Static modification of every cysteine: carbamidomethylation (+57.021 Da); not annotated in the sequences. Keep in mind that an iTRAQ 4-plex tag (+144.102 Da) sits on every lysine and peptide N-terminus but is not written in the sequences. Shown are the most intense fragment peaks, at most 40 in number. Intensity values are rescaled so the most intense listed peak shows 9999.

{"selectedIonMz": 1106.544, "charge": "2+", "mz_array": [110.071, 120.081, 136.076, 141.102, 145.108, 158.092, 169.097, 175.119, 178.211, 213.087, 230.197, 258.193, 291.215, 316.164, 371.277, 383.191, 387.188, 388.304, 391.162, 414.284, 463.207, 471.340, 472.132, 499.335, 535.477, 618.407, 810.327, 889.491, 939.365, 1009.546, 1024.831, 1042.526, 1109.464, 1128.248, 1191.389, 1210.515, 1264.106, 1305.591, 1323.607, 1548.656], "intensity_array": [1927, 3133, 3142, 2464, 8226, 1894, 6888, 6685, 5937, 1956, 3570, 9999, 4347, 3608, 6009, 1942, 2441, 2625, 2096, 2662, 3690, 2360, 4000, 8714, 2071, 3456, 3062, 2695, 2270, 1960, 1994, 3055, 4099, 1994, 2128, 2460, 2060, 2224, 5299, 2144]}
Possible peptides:
#1 LLQFQDLTGIESMEQCR (99%)
Modified residues: only the fixed ones; Calculated mass: 2211.0786 Da; Backbone bonds with an ion: 10 of 16; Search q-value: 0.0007; From protein: FAS-associated factor 2 (Faf2, Q3TDN2); Protein positions: 17-33; Taxon: Mus musculus; Neutral mass: 2211.073 Da; Residues the ladder does not order: F4-D6, G9-I10, S12-E14, Q15-C16
Matched peaks: 175.119 (y1) | 463.207 (y3) | 810.327 (y6) | 939.365 (y7) | 1109.464 (y9) | 1210.515 (y10) | 1323.607 (y11) | 258.193 (b1) | 371.277 (b2) | 499.335 (b3) | 889.491 (b6) | 158.092 (y1-NH3) | 1305.591 (y11-H2O) | 230.197 (a1) | 471.340 (a3) | 387.188 (DLTG internal) | 391.162 (FQD internal) | 120.081 (imm(F)) | 145.108 (cleaved tag)

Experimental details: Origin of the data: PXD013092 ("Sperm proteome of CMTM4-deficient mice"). The biological source of the sample is Mus musculus. Recorded for this sample: material: sperm; itraq mix: Cmtm4 knockout and wild type. Protein digestion was performed with trypsin. Measured on Q Exactive.